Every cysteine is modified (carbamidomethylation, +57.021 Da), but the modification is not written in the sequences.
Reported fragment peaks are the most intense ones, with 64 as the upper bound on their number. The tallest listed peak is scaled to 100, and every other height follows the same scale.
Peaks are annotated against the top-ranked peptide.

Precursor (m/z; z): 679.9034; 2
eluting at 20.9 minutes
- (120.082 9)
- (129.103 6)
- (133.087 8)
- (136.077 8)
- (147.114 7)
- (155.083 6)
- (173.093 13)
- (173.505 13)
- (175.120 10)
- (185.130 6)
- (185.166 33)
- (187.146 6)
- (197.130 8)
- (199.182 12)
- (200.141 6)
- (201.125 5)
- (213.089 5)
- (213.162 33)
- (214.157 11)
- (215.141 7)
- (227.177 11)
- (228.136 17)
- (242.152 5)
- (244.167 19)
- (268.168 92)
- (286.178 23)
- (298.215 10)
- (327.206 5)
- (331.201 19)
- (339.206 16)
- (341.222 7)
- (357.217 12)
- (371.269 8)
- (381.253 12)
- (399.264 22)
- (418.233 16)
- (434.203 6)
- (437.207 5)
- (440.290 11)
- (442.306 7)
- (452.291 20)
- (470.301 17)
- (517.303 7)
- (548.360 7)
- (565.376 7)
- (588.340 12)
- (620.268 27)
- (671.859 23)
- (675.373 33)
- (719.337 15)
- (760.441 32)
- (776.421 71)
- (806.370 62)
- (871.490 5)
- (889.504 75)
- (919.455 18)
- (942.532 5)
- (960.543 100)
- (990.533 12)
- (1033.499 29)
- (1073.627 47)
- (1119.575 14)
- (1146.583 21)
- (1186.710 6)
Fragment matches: y1-H2O = 129.103, y1 = 147.114, b2-H2O = 155.083, b2 = 173.093, int LA = 185.130, int TI-CO = 187.146, int TI-H2O = 197.130, int IL-CO = 199.182, int TI = 215.141, int IL = 227.177, y2 = 244.167, b3-H2O = 268.168, b3 = 286.178, int ILA = 298.215, y3 = 331.201, a4 = 371.269, b4-H2O = 381.253, b4 = 399.264, y4 = 418.233, a5 = 442.306, b5-H2O = 452.291, b5 = 470.301, y5 = 517.303, b6-H2O = 565.376, y6 = 588.340, y7 = 675.373, y8 = 776.421, y9-H2O = 871.490, y9 = 889.504, y10-H2O = 942.532, y10 = 960.543, y11 = 1073.627, y12 = 1186.710
Hits:
#1 ATILALTSAVSSPK (prob. 99%)
Elemental formula: C60H107N15O20; Calculated monoisotopic mass: 1357.7817 Da; Error: +7.8 ppm; Matched intensity: 60%; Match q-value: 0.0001; Protein: Translation initiation factor eIF2B subunit delta (GCD2, P12754); Protein positions: 120-133; Residues the ladder does not order: A1-T2

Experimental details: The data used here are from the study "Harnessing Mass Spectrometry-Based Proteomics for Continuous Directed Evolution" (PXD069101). The sample was prepared from Saccharomyces cerevisiae. Yeast OrthoRep populations carrying the Arabidopsis methionine synthases AtMS1 or AtMS2 were continuously evolved under rising selenomethionine in methionine-free medium. Label-free untargeted proteomics compared evolved with unevolved (starter) populations of each enzyme to assess target enzyme abundance and host methionine metabolic adaptation. Recorded for this sample: method: nano C18 LC, Orbitrap Fusion DDA, label-free. Digestion was done with trypsin. Fragmentation type: HCD.